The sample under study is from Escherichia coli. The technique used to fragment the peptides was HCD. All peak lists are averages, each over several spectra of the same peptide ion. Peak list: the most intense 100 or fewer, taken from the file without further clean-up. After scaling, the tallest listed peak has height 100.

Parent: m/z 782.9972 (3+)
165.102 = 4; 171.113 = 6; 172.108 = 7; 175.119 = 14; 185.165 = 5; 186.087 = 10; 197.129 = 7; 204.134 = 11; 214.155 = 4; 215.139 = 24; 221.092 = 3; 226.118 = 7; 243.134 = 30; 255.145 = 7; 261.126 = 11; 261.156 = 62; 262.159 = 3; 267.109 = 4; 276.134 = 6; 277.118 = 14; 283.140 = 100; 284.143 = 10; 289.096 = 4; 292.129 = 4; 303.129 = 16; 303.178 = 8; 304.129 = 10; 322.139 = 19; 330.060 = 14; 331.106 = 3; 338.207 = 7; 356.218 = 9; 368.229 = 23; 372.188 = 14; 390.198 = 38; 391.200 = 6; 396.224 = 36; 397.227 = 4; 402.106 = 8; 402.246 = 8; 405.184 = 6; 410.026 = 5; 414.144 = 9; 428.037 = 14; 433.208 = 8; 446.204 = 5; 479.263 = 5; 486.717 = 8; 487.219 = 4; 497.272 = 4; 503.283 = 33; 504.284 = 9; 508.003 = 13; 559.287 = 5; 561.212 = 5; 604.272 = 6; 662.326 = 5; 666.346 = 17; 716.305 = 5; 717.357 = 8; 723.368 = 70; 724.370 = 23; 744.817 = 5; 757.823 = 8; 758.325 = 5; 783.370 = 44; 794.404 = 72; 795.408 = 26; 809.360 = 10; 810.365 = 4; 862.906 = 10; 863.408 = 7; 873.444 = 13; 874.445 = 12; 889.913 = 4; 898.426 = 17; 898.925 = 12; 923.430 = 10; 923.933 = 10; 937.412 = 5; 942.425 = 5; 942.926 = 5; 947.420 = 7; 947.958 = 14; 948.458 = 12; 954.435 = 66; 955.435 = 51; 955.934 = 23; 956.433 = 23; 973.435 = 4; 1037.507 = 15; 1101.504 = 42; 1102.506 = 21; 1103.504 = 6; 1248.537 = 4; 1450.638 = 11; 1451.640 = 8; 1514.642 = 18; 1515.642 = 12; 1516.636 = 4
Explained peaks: y2 +GK = 204.134; y3 +G = 261.156; y4 +E = 390.198; y5 +L = 503.283; y6 +Y = 666.346; y7 +G = 723.368; y8 +A = 794.404; y9 +C(+57.02) = 954.435; y10 +F = 1101.504; y11 +M(+15.99) = 1248.537; b3 +SAY = 322.139; b6 +PGQ = 604.272; b7 +I = 717.357; y4-H2O = 372.188; y9-NH3 = 937.412; y13-H3PO4^2 = 716.305; internal GQ = 186.087; internal IT-H2O = 197.129; internal IT = 215.139; internal GY = 221.092; internal LE = 243.134; internal YP = 261.126; internal PGQ = 283.140; internal C(+57.02)AG = 289.096; internal AGY = 292.129; internal PGQI = 396.224; internal YPGQ = 446.204; internal PGQIT = 497.272; y3 isotope = 262.159; internal PGQ isotope = 284.143; y4 isotope = 391.200; internal PGQI isotope = 397.227; y5 isotope = 504.284; y7 isotope = 724.370; y8 isotope = 795.408; y9 isotope = 955.435; y9 2nd isotope = 956.433; y10 isotope = 1102.506; y10 2nd isotope = 1103.504
Candidate peptides:
* SAYPGQITS(+79.97)NM(+15.99)FC(+57.02)AGYLEGGK: fair
* SAYPGQIT(+79.97)SNM(+15.99)FC(+57.02)AGYLEGGK: speculative